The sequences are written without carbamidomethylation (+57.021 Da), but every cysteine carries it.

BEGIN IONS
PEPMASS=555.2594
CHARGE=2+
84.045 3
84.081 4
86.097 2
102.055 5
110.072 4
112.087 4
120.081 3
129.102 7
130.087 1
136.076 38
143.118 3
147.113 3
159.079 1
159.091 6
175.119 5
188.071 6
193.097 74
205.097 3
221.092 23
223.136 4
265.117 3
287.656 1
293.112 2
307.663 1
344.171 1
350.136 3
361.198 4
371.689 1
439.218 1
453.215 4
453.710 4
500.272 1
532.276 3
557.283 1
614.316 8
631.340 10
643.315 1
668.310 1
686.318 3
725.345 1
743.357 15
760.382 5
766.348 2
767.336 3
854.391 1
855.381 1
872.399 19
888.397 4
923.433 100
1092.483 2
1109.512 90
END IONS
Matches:
* GYEENRRW [99%]
Modifications: none
Chemical formula: C48H68N16O15
Theoretical neutral mass: 1108.5050 Da
Precursor error: -0.7 ppm
Explained intensity: 66%
Ion assignments:
mz,ion
84.05,E-H2O immonium
102.06,E immonium
112.09,R-NH3 immonium
136.08,Y immonium
159.09,W immonium
193.10,a2
205.10,y1
221.09,b2
265.12,int YE-CO
293.11,int YE
307.66,y4-NH3++
344.17,y2-NH3
350.14,b3
361.20,y2
371.69,y5-H2O++
453.22,b7++
500.27,y3-NH3
614.32,y4-NH3
631.34,y4
743.36,y5-NH3
760.38,y5
872.40,y6-NH3
888.40,b7-NH3
1109.51,precursor

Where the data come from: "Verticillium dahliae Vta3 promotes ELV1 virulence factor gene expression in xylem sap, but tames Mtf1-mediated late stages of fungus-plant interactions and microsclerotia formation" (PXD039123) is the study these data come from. The sample analysed here came from Verticillium dahliae JR2. Recorded for this sample: strain: JR2; material: mycelium; medium: potato dextrose medium; time: 5 days growth; extract: GFP-Trap pull-down eluate. Protease used: trypsin. Instrument of acquisition: Q Exactive HF. Note that fragments of known charge are reported as if singly charged.